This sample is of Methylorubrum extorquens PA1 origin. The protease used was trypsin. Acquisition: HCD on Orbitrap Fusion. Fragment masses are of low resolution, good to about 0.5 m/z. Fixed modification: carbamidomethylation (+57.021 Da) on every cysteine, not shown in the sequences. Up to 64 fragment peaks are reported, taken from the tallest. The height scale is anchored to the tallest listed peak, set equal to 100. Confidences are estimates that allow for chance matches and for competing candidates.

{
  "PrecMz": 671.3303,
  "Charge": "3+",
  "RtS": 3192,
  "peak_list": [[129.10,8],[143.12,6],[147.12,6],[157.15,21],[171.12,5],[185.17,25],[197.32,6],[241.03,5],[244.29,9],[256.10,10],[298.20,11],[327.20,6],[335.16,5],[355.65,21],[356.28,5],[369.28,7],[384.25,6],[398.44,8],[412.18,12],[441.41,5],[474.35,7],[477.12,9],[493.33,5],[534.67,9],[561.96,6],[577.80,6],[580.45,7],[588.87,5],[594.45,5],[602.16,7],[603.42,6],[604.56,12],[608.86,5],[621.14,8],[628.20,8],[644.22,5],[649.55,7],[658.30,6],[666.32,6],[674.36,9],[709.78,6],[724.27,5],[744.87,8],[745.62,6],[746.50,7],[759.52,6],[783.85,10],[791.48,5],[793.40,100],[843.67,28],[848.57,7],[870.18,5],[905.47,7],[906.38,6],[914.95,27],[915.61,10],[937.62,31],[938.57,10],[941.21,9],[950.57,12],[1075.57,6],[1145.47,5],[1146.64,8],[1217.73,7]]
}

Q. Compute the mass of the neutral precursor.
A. The expression (m/z − 1.00728) × 3 evaluates to 2010.969 Da.

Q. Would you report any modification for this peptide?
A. Modifications to report: none.

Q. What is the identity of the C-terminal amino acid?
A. K = lysine.

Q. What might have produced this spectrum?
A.
1. IAAATPAEAAAHPTWSMGMK [firm]

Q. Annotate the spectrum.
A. y8 (937.62); y16^2+ (843.67); b2 (185.17); a2 (157.15); b3 (256.10); y15-18^2+ (783.85); y19-18^2+ (941.21); y1 (147.12); b4 (327.20); b12 (1075.57); y11^2+ (608.86); y10 (1145.47); y3 (335.16)

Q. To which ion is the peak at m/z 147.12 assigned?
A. For m/z 147.12, the assignment is y1: the last residue (K), charge 1+.